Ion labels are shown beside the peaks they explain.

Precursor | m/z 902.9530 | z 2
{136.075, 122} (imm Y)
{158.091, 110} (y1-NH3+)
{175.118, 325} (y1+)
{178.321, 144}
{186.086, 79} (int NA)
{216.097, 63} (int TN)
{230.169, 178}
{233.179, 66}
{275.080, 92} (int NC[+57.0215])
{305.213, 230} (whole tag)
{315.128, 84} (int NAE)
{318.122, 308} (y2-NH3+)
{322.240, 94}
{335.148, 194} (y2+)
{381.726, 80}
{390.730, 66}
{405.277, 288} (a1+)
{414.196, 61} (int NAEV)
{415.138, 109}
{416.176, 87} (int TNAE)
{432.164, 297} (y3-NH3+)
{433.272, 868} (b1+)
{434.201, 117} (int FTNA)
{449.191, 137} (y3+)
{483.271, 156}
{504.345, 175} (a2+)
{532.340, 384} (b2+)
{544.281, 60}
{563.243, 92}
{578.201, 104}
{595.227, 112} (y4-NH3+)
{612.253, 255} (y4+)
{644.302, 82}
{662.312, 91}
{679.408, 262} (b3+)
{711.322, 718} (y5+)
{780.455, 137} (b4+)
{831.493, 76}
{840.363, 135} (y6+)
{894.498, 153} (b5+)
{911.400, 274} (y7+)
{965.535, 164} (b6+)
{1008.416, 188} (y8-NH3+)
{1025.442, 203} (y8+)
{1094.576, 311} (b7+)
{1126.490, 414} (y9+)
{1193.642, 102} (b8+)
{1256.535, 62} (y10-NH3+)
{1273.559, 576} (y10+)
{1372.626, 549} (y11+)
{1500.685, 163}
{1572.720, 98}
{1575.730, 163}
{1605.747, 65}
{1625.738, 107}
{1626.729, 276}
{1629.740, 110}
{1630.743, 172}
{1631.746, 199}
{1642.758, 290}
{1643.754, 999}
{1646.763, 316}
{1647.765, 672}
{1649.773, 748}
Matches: {"[+304.2071]-QVFTNAEVYNC[+57.0215]R": "confident, 99%"}
PTMs: a TMTpro tag on the N-terminus and carbamidomethylation on C11 | Elemental formula: C72[13C]7H122N20[15N]2O24S | Precursor mass error: +0.9 ppm | Explained intensity: 60% | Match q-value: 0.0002 | Protein match: Tyrosine-protein kinase BAZ1B (BAZ1B, Q9UIG0) | Species: Homo sapiens | Neutral mass: 1803.891 Da | Order not shown by the fragments: none

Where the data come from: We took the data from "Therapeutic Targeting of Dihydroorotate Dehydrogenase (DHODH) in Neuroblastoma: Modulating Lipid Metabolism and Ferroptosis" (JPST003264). The sample material stems from Homo sapiens. The study tests whether the multi-kinase inhibitor Regorafenib acts through DHODH inhibition in neuroblastoma. Proteomes of SK-N-BE(2)C cells treated with Regorafenib or DMSO were compared with DHODH shRNA knockdown and LacZ control cells, three biological replicates each. All samples were multiplexed in one TMTpro 18-plex set and fractionated. The sample: strain: SK-N-BE(2)C; material: cells; medium: DMEM with 10% fetal bovine serum; mixed conditions: Regorafenib vs DMSO vehicle, DHODH shRNA knockdown vs LacZ control; fraction: fraction 7. Proteolysis: trypsin. Recorded with HCD fragmentation (instrument: Orbitrap Fusion Lumos).